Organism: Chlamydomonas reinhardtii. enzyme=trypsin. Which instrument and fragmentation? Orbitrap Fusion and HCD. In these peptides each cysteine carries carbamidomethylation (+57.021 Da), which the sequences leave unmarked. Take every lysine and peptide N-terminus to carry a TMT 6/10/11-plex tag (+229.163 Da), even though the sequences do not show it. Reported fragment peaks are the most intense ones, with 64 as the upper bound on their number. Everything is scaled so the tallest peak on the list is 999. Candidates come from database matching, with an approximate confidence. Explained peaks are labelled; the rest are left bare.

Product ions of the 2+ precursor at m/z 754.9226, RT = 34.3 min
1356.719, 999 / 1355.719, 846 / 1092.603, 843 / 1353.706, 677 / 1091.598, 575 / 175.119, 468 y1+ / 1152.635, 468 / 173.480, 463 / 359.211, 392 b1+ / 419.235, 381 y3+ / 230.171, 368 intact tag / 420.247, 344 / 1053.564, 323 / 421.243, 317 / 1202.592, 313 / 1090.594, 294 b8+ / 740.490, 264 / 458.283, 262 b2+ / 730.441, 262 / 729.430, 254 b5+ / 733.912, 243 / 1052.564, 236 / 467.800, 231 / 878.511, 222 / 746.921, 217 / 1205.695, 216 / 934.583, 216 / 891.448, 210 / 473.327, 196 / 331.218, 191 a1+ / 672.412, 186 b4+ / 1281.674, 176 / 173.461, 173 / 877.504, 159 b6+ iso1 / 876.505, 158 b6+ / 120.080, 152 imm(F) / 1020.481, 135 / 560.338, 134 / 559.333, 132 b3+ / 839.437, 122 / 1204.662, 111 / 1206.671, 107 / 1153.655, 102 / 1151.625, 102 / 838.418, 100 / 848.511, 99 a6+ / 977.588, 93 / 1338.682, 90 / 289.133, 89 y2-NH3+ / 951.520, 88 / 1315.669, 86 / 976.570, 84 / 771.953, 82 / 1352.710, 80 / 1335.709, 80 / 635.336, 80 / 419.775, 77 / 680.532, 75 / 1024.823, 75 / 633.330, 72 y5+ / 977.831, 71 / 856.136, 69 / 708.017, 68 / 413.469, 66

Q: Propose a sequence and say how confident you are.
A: EVTLGFVDLMR
How sure: 99%

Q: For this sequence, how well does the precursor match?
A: The calculated m/z equals 754.9208; accordingly, the error equals +2.3 ppm.

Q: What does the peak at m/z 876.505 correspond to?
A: m/z 876.505 is due to b6+, that is, the first 6 residues (EVTLGF), charge 1+.